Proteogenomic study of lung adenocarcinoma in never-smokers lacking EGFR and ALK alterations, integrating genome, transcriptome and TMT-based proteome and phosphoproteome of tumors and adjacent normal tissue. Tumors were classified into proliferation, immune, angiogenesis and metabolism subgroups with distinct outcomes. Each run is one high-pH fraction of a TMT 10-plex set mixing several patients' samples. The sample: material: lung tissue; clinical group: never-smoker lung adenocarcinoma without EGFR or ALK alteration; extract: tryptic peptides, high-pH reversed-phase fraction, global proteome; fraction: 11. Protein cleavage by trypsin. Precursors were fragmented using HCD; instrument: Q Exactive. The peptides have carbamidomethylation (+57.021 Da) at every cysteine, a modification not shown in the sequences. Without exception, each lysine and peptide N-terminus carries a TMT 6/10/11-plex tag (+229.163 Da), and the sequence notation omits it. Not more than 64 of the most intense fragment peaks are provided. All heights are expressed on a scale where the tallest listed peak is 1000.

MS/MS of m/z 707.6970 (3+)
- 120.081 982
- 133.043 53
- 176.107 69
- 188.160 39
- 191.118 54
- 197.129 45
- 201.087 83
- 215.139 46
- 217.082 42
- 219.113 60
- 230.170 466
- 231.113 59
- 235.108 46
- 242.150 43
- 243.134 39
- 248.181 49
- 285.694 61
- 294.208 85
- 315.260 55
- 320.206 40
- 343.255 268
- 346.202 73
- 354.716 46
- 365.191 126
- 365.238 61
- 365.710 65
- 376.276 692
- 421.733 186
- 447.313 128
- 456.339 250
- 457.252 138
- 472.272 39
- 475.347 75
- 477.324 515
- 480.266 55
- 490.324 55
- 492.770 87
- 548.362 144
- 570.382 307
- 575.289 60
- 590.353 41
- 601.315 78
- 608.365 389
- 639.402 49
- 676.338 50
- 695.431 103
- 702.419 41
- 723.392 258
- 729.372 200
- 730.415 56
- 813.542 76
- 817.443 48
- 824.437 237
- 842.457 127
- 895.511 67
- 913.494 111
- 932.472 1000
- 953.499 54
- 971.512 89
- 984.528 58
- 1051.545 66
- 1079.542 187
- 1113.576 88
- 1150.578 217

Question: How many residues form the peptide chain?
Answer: 14 residues long.

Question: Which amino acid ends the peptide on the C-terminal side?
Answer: Lysine, written K.

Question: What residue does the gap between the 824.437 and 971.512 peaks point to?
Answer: Gap 147.075: phenylalanine (F), residue mass 147.068.

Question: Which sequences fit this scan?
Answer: LLNCSDFAFTDMTK (prob. 99%)

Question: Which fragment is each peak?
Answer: 376.276 y1 | 477.324 y2 | 608.365 y3 | 723.392 y4 | 824.437 y5 | 971.512 y6 | 343.255 b1 | 456.339 b2 | 570.382 b3 | 730.415 b4 | 817.443 b5 | 932.472 b6 | 1079.542 b7 | 1150.578 b8 | 590.353 y3-H2O | 953.499 y6-H2O | 315.260 a1 | 702.419 a4 | 1051.545 a7 | 191.118 FA-CO internal | 217.082 TD internal | 219.113 FA internal | 120.081 imm(F) | 133.043 imm(C(cam)) | 230.170 tag ion

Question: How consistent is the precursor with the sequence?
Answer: Calculation gives m/z 707.6969, hence an error of +0.2 ppm.

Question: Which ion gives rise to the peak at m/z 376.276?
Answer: m/z: 376.276 | Ion: y1 | Description: the last residue (K), charge 1+